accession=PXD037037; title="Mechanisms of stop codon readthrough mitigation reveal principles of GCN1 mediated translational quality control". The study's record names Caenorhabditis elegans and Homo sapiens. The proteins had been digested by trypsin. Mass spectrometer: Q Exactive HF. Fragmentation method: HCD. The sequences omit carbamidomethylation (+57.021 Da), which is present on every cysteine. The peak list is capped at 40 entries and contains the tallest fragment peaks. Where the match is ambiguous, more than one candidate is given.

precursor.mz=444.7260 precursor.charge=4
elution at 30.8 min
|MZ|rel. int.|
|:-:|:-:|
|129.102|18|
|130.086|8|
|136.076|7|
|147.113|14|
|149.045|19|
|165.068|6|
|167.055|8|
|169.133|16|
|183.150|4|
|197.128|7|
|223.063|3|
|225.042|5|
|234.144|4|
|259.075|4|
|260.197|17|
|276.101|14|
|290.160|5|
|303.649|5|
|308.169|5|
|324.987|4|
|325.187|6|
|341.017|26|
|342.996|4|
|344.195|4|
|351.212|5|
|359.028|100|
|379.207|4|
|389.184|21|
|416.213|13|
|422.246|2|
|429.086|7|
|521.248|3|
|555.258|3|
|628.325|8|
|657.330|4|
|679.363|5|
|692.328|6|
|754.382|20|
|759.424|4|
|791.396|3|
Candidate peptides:
1) M[+15.9949]QLPSAAGLHPTGHQSK | 90%
PTMs: oxidation on M1
Molecular formula: C75H122N24O24S
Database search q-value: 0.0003
Precursor neutral mass: 1774.875 Da
Residues whose order the peaks leave open: M1-Q2, P4-H10, T12-Q15
Interpreted peaks: 129.102 y1-H2O | 130.086 y1-NH3 | 147.113 y1 | 234.144 y2 | 259.075 b2-NH3 | 276.101 b2 | 308.169 internal GLH | 325.187 b3-CH4SO | 344.195 y3-H2O | 379.207 internal AGLH | 389.184 b3 | 521.248 internal PTGHQ | 555.258 b5-H2O | 657.330 y6 | 754.382 y7